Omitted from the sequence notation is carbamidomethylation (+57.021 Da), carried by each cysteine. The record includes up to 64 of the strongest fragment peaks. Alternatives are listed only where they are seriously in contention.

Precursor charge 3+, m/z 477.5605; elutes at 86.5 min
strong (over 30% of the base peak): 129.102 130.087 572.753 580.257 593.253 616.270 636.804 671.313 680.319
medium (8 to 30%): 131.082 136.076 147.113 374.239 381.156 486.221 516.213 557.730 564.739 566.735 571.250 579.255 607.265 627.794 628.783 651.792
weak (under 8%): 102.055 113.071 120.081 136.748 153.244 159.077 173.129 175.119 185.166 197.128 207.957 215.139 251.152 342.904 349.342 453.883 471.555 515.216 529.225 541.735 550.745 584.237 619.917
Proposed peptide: ASIYNAMPLEGVK, carrying a calcium ion in place of two protons (+37.947 Da) at an undetermined site (40%) or something unlisted (60%)
Neutral mass: 1429.660 Da
Fragment annotation:
129.102	y_1-H2O
130.087	y_1-NH3
131.082	a_2
136.076	Imm-Y
147.113	y_1
159.077	b_2
453.883	y_12(3+)
471.555	parent-H2O(3+)
571.250	y_10-H2O(2+)
580.257	y_10(2+)
627.794	y_11-H2O(2+)
636.804	y_11(2+)
671.313	y_12-H2O(2+)

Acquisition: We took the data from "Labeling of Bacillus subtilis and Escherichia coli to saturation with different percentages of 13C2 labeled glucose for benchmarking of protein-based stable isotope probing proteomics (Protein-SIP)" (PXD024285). Organisms in this study: Escherichia coli and Bacillus subtilis subsp. subtilis 6051-HGW. Sample details: strain: K12; material: cells; medium: M9 minimal medium with glucose; treatment: glucose-2-13C labeling; dose: 0% 13C2 glucose (natural abundance). Digestion enzyme: trypsin. Acquisition details: instrument Q Exactive Plus, fragmentation HCD.